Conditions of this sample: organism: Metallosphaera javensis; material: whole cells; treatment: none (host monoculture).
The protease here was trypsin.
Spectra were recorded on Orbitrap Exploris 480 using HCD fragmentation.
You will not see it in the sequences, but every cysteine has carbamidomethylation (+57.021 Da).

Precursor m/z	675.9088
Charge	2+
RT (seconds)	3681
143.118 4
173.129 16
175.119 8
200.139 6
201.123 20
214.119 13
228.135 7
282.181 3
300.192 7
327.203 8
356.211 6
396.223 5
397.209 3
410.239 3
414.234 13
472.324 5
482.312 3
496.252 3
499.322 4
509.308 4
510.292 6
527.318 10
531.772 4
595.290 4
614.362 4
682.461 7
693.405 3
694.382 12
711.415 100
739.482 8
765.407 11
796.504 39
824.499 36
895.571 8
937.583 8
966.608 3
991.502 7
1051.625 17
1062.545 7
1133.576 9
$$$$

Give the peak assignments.
175.119 → y1 +R
614.362 → y6
711.415 → y7 +P
356.211 → y7++
824.499 → y8 +I
937.583 → y9 +I
1051.625 → y10 +N
201.123 → b2 +SL
300.192 → b3 +V
414.234 → b4 +N
527.318 → b5 +I
693.405 → y7-H2O
694.382 → y7-NH3
282.181 → b3-H2O
396.223 → b4-H2O
397.209 → b4-NH3
509.308 → b5-H2O
510.292 → b5-NH3
173.129 → a2
499.322 → a5
200.139 → int NI-CO
214.119 → int VN
228.135 → int NI
327.203 → int LVN

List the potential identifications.
SLVNIIPPASALR
Confidence in the match: confident, 99%

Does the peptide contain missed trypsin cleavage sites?
None.

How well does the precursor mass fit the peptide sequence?
The calculated m/z equals 675.9088; accordingly, the error equals 0.0 ppm.